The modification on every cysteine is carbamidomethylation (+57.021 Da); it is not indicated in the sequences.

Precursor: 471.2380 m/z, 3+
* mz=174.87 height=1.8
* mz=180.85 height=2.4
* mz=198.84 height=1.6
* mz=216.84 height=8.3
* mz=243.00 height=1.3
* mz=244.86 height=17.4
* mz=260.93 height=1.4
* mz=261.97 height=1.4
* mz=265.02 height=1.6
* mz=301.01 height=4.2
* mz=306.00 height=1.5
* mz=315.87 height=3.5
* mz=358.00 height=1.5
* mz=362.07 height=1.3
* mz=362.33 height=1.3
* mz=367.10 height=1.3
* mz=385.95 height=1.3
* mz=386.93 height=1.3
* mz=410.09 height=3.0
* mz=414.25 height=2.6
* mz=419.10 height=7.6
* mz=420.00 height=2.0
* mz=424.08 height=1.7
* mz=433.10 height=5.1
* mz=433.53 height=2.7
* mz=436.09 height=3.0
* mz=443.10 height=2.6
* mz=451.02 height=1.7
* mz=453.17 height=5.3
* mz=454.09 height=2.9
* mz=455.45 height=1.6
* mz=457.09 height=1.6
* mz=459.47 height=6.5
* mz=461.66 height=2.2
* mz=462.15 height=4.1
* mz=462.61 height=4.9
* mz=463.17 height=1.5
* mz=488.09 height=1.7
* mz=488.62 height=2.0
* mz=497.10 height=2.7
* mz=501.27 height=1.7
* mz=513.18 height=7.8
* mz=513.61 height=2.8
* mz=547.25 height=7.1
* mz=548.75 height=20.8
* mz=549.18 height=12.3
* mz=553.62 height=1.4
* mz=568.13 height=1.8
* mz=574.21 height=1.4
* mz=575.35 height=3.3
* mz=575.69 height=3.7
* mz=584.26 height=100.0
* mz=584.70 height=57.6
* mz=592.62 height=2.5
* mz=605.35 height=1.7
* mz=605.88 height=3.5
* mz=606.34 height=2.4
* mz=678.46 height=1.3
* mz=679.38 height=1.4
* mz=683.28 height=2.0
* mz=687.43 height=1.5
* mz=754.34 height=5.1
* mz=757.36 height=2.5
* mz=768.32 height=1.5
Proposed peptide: DEAADHLLQIMR - confident
Formula: C59H98N18O20S
Explained intensity: 48%
Observed mass: 1410.692 Da
Fragment assignments:
- a2, 216.84
- b2, 244.86
- b3, 315.87
- y3, 419.10
- y3 isotope, 420.00
- b9²⁺, 497.10
- y8²⁺, 513.18
- y4, 547.25
- y9²⁺, 548.75
- y10²⁺, 584.26

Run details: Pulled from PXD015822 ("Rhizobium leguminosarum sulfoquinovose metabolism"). Sample organism: Rhizobium cf. leguminosarum. Experimental condition: material: whole cell lysate; treatment: sulfoquinovose. Proteolysis: trypsin. These are CID spectra acquired on LTQ Orbitrap Elite. The fragment scans are low resolution (about ±0.5 m/z).